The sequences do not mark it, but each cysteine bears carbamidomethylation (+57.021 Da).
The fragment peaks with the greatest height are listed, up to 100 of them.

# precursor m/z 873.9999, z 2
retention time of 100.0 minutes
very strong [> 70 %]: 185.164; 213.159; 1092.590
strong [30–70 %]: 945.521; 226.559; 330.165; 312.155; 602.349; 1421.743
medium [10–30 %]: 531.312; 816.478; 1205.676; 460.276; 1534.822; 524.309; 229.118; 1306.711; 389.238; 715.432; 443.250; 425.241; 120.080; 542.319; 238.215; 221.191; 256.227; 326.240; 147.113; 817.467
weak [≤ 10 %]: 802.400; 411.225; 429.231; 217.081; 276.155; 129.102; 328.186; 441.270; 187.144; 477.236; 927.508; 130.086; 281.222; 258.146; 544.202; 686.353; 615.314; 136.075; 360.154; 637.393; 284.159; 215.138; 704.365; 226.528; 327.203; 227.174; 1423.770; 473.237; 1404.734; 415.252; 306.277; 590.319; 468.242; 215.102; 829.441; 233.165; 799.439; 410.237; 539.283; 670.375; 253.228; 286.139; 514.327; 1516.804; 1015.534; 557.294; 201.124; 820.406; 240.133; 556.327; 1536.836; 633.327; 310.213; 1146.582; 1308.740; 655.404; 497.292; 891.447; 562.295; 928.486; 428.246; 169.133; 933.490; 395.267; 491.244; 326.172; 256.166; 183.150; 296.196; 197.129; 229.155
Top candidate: LVIDTLFETIAAALEK
Confidence: 99%
Modifications: none | Formula: C81H135N17O25 | Theoretical neutral mass: 1745.9815 Da | Precursor error: +2.1 ppm | Share of listed intensity explained: 72% | Bond coverage: 14 of 15 | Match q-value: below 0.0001 | Species: Fervidobacterium pennivorans | Stretches of unproven order: L1-V2
Assigned peaks:
120.080: immonium F
129.102: y1-H2O
130.086: y1-NH3
147.113: y1
185.164: a2
187.144: TL-CO internal
197.129: TL-H2O internal
201.124: ID-CO internal
213.159: b2
215.138: TL internal
217.081: DT internal
229.118: ID internal
256.166: IAA internal
258.146: y2-H2O
276.155: y2
312.155: IDT-H2O internal
326.240: b3
327.203: IAAA internal
328.186: VID internal
330.165: IDT internal
389.238: y3
429.231: VIDT internal
441.270: b4
443.250: y4-NH3
460.276: y4
477.236: DTLF internal
524.309: b5-H2O
531.312: y5
542.319: b5
602.349: y6
637.393: b6-H2O
655.404: b6
715.432: y7
816.478: y8
927.508: y9-H2O
928.486: y9-NH3
945.521: y9
1092.590: y10
1205.676: y11
1306.711: y12
1404.734: y13-NH3
1421.743: y13
1534.822: y14

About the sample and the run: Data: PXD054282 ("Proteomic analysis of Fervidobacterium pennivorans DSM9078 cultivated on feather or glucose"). Taxonomy: Fervidobacterium pennivorans DSM 9078. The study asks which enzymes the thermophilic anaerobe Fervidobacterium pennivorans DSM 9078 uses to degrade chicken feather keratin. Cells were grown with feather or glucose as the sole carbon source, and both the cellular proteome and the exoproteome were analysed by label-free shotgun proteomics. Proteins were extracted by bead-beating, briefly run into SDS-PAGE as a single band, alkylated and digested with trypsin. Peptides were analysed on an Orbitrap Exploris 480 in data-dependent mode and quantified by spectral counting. Conditions of this sample: strain: DSM 9078; genome: CP003260. The peptides come from proteins digested with trypsin. The spectra were recorded on Orbitrap Exploris 480.